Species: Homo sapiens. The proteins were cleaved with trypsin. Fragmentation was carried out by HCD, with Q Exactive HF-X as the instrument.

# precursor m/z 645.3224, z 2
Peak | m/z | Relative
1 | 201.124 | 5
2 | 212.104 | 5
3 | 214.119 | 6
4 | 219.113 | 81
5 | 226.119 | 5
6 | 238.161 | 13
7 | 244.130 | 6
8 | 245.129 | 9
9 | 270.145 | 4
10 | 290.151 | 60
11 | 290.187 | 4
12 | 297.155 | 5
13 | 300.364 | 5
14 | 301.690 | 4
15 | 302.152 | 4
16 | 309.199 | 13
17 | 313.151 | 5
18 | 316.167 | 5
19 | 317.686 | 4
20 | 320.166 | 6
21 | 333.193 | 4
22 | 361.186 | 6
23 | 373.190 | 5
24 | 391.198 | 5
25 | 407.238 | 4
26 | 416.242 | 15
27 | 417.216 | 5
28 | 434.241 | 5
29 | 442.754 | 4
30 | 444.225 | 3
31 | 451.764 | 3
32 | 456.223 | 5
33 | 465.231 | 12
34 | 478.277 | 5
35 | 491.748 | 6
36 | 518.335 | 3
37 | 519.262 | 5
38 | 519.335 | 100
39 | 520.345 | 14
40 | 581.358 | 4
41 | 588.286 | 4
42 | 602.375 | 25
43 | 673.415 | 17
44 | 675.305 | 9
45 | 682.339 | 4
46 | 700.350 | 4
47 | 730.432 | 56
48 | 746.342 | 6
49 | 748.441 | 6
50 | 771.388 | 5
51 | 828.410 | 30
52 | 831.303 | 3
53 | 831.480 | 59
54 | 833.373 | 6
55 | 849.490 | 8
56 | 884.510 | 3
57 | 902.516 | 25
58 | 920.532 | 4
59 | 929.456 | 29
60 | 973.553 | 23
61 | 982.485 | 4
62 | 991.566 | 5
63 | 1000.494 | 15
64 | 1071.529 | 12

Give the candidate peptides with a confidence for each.
FAAATGAT(ph)PIAGR(+6)
Confidence in the match: 0.99

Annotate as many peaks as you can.
int(AAA) (214.12), b2 (219.11), int(AAT-H2O) (226.12), y2 (238.16), int(AAT) (244.13), b3 (290.15), y6-H3PO4²⁺ (301.69), y3 (309.20), a4 (333.19), b4 (361.19), y9-H3PO4²⁺ (416.24), b5-H2O (444.23), y10-H3PO4²⁺ (451.76), y9-H2O²⁺ (456.22), y9²⁺ (465.23), y10-H2O²⁺ (491.75), b6 (519.26), y5 (519.34), y6-H3PO4 (602.38), y7-H3PO4 (673.42), y6-H2O (682.34), y6 (700.35), y8-H3PO4 (730.43), y7 (771.39), y8 (828.41), y9-H3PO4 (831.48), y10-H3PO4 (902.52), y9 (929.46), y11-H3PO4 (973.55), y10-H2O (982.49), y10 (1000.49), y11 (1071.53)